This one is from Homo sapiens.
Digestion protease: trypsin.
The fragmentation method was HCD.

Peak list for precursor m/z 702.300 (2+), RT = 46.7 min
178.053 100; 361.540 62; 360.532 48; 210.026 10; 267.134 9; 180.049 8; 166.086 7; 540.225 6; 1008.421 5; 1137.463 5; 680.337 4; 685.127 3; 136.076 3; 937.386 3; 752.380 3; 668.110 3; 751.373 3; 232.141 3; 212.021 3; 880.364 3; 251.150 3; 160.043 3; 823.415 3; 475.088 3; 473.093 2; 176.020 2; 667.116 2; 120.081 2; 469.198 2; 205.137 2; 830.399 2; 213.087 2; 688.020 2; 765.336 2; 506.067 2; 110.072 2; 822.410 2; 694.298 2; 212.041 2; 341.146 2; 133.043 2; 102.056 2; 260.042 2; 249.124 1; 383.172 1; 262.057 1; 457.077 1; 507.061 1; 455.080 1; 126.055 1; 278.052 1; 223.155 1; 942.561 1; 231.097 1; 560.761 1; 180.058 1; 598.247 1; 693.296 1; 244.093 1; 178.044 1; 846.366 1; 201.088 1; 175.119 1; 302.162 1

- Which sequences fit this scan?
  HLC(+57.02)EPGADGAETF (near certain)

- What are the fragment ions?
  immonium E at 102.056; immonium H at 110.072; immonium F at 120.081; immonium C(cam) at 133.043; y1 at 166.086; a2 at 223.155; y2-H2O at 249.124; b2 at 251.150; y2 at 267.134; b7++ at 383.172; b9++ at 469.198; b4 at 540.225; prec-H2O++ at 693.296; b6 at 694.298; b7 at 765.336; y9-H2O at 846.366; b8 at 880.364; b9 at 937.386; b10 at 1008.421; b11 at 1137.463

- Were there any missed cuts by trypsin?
  No.